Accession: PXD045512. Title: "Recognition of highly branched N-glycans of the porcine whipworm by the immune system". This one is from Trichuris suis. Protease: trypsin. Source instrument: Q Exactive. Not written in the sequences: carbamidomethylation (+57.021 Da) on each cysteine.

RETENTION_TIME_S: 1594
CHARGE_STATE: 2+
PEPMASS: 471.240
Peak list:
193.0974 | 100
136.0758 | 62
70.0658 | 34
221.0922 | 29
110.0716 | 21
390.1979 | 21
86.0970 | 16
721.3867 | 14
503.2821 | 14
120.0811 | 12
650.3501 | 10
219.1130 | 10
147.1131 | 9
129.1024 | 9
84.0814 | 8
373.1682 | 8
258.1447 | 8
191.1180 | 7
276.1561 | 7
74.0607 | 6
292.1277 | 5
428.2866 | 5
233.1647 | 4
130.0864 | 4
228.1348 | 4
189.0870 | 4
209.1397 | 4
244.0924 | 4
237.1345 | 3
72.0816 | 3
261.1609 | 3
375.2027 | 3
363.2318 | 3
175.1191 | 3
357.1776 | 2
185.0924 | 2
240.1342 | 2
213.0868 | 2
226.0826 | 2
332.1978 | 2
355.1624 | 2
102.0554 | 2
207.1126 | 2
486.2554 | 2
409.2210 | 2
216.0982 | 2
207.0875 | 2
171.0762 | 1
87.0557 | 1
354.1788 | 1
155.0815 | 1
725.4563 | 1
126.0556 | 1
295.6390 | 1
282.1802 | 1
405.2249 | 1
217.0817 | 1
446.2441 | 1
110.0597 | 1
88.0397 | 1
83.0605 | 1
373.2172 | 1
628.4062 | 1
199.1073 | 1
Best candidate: GYAFINEK (near certain)
PTMs: none
Calculated monoisotopic mass: 940.4654 Da
Explained intensity: 76%
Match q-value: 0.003
Measured neutral mass: 940.465 Da
Cleavage: one end was not made by the enzyme
Order not fixed by the main ion series: G1-Y2
Peak annotations: a2 (193.0974), imm. Y (136.0758), b2 (221.0922), y3 (390.1979), imm. L/I (86.0970), y6 (721.3867), y4 (503.2821), imm. F (120.0811), y5 (650.3501), internal-AF (219.1130), y1 (147.1131), y1-H2O (129.1024), imm. K-NH3 (84.0814), y3-NH3 (373.1682), y2-H2O (258.1447), internal-AF-CO (191.1180), y2 (276.1561), b3 (292.1277), internal-FI-CO (233.1647), y1-NH3 (130.0864), internal-IN (228.1348), internal-NE (244.0924), internal-FI (261.1609), internal-FIN (375.2027), internal-INE (357.1776), internal-NE-H2O (226.0826), internal-AFI (332.1978), imm. E (102.0554), y4-NH3 (486.2554), internal-NE-CO (216.0982), imm. N (87.0557)